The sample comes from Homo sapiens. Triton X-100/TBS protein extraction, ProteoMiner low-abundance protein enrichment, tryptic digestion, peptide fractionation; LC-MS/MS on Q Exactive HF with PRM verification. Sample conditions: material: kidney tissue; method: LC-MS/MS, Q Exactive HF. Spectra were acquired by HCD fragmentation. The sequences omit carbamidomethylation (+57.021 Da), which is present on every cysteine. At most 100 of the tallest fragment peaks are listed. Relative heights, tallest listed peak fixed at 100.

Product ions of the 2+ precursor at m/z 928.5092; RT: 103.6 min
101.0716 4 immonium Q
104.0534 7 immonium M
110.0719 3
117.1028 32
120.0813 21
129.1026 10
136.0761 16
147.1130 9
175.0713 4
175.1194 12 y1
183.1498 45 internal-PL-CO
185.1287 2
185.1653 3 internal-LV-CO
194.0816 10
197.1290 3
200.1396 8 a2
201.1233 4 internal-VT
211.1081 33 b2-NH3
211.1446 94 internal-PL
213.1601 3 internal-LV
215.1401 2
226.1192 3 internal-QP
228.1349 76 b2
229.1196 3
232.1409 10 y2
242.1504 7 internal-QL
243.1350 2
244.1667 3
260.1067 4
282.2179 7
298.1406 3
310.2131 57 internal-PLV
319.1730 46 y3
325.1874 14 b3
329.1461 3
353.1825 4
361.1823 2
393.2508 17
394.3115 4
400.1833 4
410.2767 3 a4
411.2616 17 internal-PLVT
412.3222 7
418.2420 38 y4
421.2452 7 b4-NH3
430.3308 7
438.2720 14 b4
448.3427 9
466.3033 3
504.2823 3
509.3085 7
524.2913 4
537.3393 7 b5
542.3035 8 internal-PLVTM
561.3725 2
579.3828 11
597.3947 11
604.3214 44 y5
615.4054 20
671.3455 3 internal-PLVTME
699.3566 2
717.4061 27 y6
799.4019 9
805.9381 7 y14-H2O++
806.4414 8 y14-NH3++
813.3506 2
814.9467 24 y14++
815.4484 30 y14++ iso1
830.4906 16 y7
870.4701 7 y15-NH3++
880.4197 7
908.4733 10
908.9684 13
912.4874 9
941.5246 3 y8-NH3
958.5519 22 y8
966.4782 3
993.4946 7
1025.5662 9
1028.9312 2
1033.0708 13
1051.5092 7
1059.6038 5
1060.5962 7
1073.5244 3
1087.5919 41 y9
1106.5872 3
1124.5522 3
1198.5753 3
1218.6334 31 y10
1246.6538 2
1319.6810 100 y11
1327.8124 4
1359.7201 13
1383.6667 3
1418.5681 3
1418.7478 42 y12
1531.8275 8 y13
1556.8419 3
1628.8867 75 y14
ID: VQPLVTMEQLLWVSGR (99%)
Chemical formula: C84H138N22O23S; Monoisotopic mass: 1855.0026 Da; Mass error: +0.7 ppm; Explained intensity: 72%; Cleavages seen: 14 of 15; Source protein: Sialidase-1 (NEU1, Q99519); Species: Homo sapiens